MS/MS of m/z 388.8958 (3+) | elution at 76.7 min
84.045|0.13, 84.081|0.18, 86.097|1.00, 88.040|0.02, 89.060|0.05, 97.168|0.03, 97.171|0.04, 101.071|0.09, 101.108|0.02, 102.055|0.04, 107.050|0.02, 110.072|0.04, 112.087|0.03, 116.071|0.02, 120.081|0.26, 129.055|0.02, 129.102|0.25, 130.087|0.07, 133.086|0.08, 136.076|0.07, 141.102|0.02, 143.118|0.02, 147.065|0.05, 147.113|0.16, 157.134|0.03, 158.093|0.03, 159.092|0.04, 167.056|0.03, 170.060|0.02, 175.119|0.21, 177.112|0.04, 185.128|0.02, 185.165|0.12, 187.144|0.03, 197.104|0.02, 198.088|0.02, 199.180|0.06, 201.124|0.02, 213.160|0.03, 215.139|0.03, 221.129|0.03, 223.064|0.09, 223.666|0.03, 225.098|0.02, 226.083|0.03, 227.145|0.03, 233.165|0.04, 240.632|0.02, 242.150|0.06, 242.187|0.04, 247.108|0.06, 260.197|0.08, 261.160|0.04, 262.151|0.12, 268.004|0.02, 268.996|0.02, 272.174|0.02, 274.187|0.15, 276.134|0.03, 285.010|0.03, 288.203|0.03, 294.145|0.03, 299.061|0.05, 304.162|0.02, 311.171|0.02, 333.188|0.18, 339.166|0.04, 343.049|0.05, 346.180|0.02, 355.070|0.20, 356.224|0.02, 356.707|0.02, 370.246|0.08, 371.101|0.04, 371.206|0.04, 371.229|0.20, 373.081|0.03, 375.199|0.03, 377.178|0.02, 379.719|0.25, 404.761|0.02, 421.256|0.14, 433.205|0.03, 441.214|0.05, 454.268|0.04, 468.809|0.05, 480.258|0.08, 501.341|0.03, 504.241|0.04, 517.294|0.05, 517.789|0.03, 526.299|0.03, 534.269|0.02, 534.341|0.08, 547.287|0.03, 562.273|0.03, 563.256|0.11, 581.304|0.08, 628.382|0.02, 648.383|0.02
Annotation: 175.119 = y1 +R; 262.151 = y2 +S; 333.188 = y3 +A; 480.258 = y4 +F; 240.632 = y4^2; 581.304 = y5 +T; 526.299 = y9^2; 242.187 = b2 +IK; 158.093 = y1-17; 346.180 = y6-18^2; 517.294 = y9-18^2; 517.789 = y9-17^2; 84.045 = imm(Q-17); 84.081 = imm(K-17); 86.097 = imm(L/I); 101.071 = imm(Q); 101.108 = imm(K); 112.087 = imm(R-17); 120.081 = imm(F)
Assignment: IKTLQTFASR [99%]
Elemental formula: C52H89N15O15; Calculated mass: 1163.6663 Da; Explained intensity: 38%; Backbone bonds with an ion: 7 of 9; Protein match: Putative ATP-dependent RNA helicase DHX57 (Dmel\CG1582, Q9VZ55); Position in protein: 910-919; Protein's organism: Drosophila melanogaster; Order not shown by the fragments: T3-Q5

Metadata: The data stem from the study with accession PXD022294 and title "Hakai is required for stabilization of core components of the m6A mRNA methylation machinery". This sample is of Drosophila melanogaster origin. Recorded for this sample: strain: S2R+; material: cells; genotype: control knockdown (lacZ dsRNA). Cleaved with trypsin. The mass spectrometer used was Q Exactive Plus, with HCD as the fragmentation method.